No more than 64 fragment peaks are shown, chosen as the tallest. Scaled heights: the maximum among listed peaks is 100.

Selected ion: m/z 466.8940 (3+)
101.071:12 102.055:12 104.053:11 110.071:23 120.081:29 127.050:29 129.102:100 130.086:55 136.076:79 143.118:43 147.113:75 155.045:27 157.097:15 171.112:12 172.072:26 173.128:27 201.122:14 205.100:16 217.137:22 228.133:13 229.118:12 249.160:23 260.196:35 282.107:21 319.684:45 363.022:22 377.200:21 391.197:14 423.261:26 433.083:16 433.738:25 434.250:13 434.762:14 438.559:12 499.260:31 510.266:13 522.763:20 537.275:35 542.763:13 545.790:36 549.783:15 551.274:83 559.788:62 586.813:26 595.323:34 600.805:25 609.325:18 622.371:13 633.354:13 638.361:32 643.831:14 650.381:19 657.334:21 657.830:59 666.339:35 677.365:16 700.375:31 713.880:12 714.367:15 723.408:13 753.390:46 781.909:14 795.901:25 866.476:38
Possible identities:
#1 GNETMLDFRTSK (99%)
Monoisotopic mass: 1397.6609 Da
Mass error: -0.5 ppm
Backbone bonds with an ion: 7 of 11
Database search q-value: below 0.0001
Protein match: Transcription initiation factor TFIID subunit 5 (Taf5, Q8C092)
Protein positions: 294-305
Protein's organism: Mus musculus
Neutral mass: 1397.660 Da
Peak assignments: 102.055 (imm. E) | 104.053 (imm. M) | 120.081 (imm. F) | 129.102 (y1-H2O) | 130.086 (y1-NH3) | 147.113 (y1) | 155.045 (b2-NH3) | 172.072 (b2) | 319.684 (y5++) | 377.200 (y6++) | 433.738 (y7++) | 499.260 (y8++) | 549.783 (y9++) | 638.361 (y5) | 753.390 (y6) | 866.476 (y7)

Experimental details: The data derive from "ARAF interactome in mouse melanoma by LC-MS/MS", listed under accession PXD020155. Taxon: Mus musculus. Conditions of this sample: strain: NRAS-mutated mouse melanoma cells; material: cultured melanoma cells; medium: HAM F-12 with 10% fetal bovine serum; extract: anti-ARAF immunoprecipitation, on-bead tryptic digest. Protease: trypsin. Mass spectrometer Q Exactive HF-X, fragmentation HCD.